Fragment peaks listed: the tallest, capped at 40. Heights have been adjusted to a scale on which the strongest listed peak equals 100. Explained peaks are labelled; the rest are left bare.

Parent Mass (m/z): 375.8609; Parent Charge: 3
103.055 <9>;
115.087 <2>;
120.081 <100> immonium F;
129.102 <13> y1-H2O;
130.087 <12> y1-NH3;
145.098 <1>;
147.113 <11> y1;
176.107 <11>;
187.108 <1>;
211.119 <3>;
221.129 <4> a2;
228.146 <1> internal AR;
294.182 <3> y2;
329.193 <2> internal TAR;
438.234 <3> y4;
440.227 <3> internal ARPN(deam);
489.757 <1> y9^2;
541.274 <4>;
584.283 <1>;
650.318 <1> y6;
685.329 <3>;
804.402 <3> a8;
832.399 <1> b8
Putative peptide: FTARPN(deam)GSFK (prob. 0.95)
Molecular formula: C51H76N14O15
Theoretical neutral mass: 1124.5615 Da
Share of listed intensity explained: 82%
Protein: Large ribosomal subunit protein bL35 (rpmI, Q0KBZ1)
Position in protein: 14-23
Taxon: Cupriavidus necator
Order not shown by the fragments: T2-R4, P5-N6, G7-S8

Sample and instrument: The sample was taken from Cupriavidus necator H16. Conditions of this sample: strain: Re2058/pCB113 (derived from H16); material: promoter pull-down eluate from crude protein extract; medium: mineral salts medium with canola oil and urea; treatment: promoter DNA pull-down. Digested with trypsin. For these measurements the instrument was Q Exactive HF. Charge deconvolution was applied to those fragments whose charge was readable.